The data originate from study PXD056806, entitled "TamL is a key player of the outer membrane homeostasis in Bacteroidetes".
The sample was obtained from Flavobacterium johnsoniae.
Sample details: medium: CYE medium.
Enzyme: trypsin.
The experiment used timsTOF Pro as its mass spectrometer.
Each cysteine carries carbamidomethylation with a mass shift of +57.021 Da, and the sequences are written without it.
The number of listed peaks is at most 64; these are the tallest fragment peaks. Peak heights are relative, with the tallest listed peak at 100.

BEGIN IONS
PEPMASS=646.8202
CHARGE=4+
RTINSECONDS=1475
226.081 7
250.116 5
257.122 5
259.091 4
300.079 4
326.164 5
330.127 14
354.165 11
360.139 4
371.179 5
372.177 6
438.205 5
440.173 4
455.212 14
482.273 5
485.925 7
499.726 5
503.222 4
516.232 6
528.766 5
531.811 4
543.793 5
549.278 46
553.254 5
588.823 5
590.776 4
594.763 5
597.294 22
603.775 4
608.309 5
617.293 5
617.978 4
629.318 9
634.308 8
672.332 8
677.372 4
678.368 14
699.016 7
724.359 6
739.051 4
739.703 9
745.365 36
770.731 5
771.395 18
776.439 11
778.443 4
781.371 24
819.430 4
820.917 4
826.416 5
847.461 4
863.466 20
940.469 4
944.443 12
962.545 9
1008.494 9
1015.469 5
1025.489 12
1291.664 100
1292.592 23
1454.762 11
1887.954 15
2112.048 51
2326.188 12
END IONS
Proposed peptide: EEITPEKTDSPAAENVKPAAEETK, strong
Chemical formula: C109H178N28O44 | Theoretical neutral mass: 2583.2552 Da | Explained intensity: 31% | Bond coverage: 10 of 23 | Species: Flavobacterium johnsoniae | Measured neutral mass: 2583.252 Da | Peptide ends: one end was not made by the enzyme
Assignments:
- 2112.05: y20+
- 745.37: y7+
- 771.40: y15++
- 455.21: b4-H2O+
- 330.13: internal AEE
- 2326.19: y22+
- 1025.49: b9-H2O+
- 1454.76: y14+
- 354.17: b3-H2O+
- 629.32: y18+++
- 672.33: y19+++
- 372.18: b3+
- 608.31: y11++
- 543.79: y10++
- 259.09: b2+
- 360.14: internal EET